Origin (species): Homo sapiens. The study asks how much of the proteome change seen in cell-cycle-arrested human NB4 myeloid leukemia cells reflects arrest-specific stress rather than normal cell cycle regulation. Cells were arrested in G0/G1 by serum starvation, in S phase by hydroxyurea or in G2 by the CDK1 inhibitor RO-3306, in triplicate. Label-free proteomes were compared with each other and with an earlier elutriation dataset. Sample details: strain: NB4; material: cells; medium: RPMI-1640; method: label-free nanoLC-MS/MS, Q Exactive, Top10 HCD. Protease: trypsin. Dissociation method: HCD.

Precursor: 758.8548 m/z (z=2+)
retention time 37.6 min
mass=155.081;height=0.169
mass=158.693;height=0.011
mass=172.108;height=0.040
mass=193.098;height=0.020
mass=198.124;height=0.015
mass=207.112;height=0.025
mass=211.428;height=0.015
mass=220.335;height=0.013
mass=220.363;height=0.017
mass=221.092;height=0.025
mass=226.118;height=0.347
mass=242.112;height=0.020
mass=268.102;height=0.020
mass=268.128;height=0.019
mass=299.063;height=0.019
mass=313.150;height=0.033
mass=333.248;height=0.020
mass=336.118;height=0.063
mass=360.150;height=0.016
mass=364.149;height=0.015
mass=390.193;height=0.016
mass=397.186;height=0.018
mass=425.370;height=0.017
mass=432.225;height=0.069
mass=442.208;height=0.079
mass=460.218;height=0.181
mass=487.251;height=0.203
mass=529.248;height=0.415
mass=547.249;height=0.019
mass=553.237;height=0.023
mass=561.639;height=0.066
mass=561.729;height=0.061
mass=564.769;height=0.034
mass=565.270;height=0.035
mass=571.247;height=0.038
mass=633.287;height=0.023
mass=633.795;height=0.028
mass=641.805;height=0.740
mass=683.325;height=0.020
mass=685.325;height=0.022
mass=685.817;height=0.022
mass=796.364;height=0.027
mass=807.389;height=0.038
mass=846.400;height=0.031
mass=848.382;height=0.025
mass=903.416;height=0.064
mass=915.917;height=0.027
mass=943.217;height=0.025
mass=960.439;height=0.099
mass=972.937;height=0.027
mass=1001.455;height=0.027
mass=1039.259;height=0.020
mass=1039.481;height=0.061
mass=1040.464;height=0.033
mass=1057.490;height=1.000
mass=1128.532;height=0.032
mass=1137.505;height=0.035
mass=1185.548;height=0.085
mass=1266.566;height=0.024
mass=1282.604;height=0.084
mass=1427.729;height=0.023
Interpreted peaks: y4 487.251 | y8 846.400 | y9 903.416 | y10 960.439 | y11 1057.490 | y11++ 529.248 | y12 1128.532 | y12++ 564.769 | y13 1185.548 | y14 1282.604 | y14++ 641.805 | y15++ 685.325 | b5 460.218 | y11-H2O 1039.481 | y11-NH3 1040.464 | y14-NH3++ 633.287 | b5-H2O 442.208 | a2 207.112 | a5 432.225 | internal PG 155.081 | internal QP-CO 198.124 | internal QP 226.118 | internal SPG 242.112 | internal SQP 313.150 | internal SGSQ 360.150 | y12++ 13C 565.270
Assignment: FSPGAPGGSGSQPNQ[+0.9840]K
ID confidence: likely, 65%
Also possible: FSPGAPGGSGSQPN[+0.9840]QK [unlikely, 35%]
The fragments leave the site open.
Taxon: Homo sapiens